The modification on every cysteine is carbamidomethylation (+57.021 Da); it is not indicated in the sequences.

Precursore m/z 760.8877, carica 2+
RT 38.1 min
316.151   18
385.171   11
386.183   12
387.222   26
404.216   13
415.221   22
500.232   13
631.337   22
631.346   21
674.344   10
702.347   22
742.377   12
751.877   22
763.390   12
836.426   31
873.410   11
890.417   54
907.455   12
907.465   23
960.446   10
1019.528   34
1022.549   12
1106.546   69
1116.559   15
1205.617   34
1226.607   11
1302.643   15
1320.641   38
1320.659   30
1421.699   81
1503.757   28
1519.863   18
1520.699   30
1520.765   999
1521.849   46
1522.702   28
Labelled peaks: y(3) +QEK 404.216, y(6) +GGI 631.337, y(9) +KEM 1019.528, y(10) +S 1106.546, y(11) +V 1205.617, y(12) +D 1320.641, y(13) +T 1421.699, b(3) +VTD 316.151, b(4) +V 415.221, b(8) 890.417, y(12)-H2O 1302.643, y(13)-H2O++ 702.347, b(8)-NH3 873.410, a(4) 387.222, parent-H2O++ 751.877, parent 1520.765
Likeliest peptide: VTDVSKEMGGIQEK, 99%
Molecular formula: C63H109N17O24S; Calculated monoisotopic mass: 1519.7552 Da; Error: +3.7 ppm; Organism: Chryseobacterium nematophagum

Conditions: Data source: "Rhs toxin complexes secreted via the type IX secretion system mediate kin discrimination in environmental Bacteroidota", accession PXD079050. Source organism: Chryseobacterium nematophagum. Experimental condition: material: culture supernatant (secreted proteins); time: overnight culture; extract: TCA precipitation. Digested with trypsin. Acquired on timsTOF HT.